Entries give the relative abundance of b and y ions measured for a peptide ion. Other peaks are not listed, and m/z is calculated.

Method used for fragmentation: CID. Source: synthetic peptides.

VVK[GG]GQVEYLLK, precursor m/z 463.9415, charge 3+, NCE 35
m/z = 147.113; y = 2; ann = y1
m/z = 199.144; y = 15; ann = b2
m/z = 260.197; y = 4; ann = y2
m/z = 268.676; y = 2; ann = y4 2+
m/z = 313.685; y = 6; ann = b5 2+
m/z = 333.197; y = 2; ann = y5 2+
m/z = 363.219; y = 9; ann = b6 2+
m/z = 373.281; y = 4; ann = y3
m/z = 382.731; y = 12; ann = y6 2+
m/z = 427.740; y = 12; ann = b7 2+
m/z = 441.282; y = 3; ann = b3
m/z = 446.761; y = 2; ann = y7 2+
m/z = 475.271; y = 2; ann = y8 2+
m/z = 498.303; y = 1; ann = b4
m/z = 509.272; y = 2; ann = b8 2+
m/z = 536.344; y = 22; ann = y4
m/z = 565.814; y = 3; ann = b9 2+
m/z = 596.340; y = 100; ann = y9 2+
m/z = 622.356; y = 2; ann = b10 2+
m/z = 626.362; y = 12; ann = b5
m/z = 645.874; y = 9; ann = y10 2+
m/z = 665.387; y = 30; ann = y5
m/z = 725.430; y = 4; ann = b6
m/z = 764.455; y = 15; ann = y6

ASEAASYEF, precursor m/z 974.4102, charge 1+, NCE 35
m/z = 288.119; y = 6; ann = b3
m/z = 295.129; y = 2; ann = y2
m/z = 359.156; y = 6; ann = b4
m/z = 430.193; y = 11; ann = b5
m/z = 458.192; y = 2; ann = y3
m/z = 517.225; y = 14; ann = b6
m/z = 545.224; y = 10; ann = y4
m/z = 616.261; y = 11; ann = y5
m/z = 680.289; y = 46; ann = b7
m/z = 687.298; y = 11; ann = y6
m/z = 809.331; y = 100; ann = b8
m/z = 816.341; y = 7; ann = y7

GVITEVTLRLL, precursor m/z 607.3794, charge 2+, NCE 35
m/z = 245.186; y = 28; ann = y2
m/z = 270.181; y = 1; ann = b3
m/z = 371.229; y = 2; ann = b4
m/z = 401.287; y = 13; ann = y3
m/z = 485.290; y = 100; ann = b9 2+
m/z = 500.271; y = 4; ann = b5
m/z = 514.371; y = 8; ann = y4
m/z = 529.334; y = 6; ann = y9 2+
m/z = 541.832; y = 59; ann = b10 2+
m/z = 578.869; y = 4; ann = y10 2+
m/z = 599.340; y = 6; ann = b6
m/z = 615.419; y = 8; ann = y5
m/z = 700.388; y = 7; ann = b7
m/z = 714.487; y = 9; ann = y6
m/z = 813.472; y = 8; ann = b8
m/z = 843.530; y = 3; ann = y7
m/z = 944.578; y = 5; ann = y8
m/z = 969.573; y = 87; ann = b9
m/z = 1082.657; y = 11; ann = b10

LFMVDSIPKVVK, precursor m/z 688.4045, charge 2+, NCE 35
m/z = 246.181; y = 4; ann = y2
m/z = 261.160; y = 31; ann = b2
m/z = 345.250; y = 3; ann = y3
m/z = 392.200; y = 21; ann = b3
m/z = 443.274; y = 6; ann = y8 2+
m/z = 473.345; y = 2; ann = y4
m/z = 491.269; y = 6; ann = b4
m/z = 492.808; y = 15; ann = y9 2+
m/z = 516.283; y = 1; ann = b9 2+
m/z = 558.328; y = 100; ann = y10 2+
m/z = 565.818; y = 2; ann = b10 2+
m/z = 570.397; y = 61; ann = y5
m/z = 606.296; y = 11; ann = b5
m/z = 615.352; y = 2; ann = b11 2+
m/z = 631.862; y = 31; ann = y11 2+
m/z = 683.481; y = 3; ann = y6
m/z = 693.328; y = 1; ann = b6
m/z = 770.513; y = 43; ann = y7
m/z = 806.412; y = 9; ann = b7
m/z = 885.540; y = 82; ann = y8
m/z = 984.609; y = 54; ann = y9
m/z = 1115.649; y = 34; ann = y10
m/z = 1130.628; y = 13; ann = b10
m/z = 1229.696; y = 13; ann = b11